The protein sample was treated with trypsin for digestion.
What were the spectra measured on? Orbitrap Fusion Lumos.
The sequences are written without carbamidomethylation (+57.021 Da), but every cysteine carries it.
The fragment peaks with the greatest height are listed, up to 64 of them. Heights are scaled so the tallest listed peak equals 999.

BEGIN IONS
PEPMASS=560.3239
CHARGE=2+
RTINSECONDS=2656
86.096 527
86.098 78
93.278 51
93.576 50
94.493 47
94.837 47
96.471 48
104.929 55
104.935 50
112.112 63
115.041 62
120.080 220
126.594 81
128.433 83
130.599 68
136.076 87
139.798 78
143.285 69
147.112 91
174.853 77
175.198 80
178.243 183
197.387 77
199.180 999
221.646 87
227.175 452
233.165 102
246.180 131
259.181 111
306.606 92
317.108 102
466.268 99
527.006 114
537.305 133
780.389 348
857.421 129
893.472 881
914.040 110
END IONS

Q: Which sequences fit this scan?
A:
#1 LLLNEAGYVK - near certain

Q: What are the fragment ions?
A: [(147.112, "y1"), (246.180, "y2"), (466.268, "y4"), (537.305, "y5"), (780.389, "y7"), (893.472, "y8"), (227.175, "b2"), (199.180, "a2"), (86.096, "imm(L/I)"), (136.076, "imm(Y)")]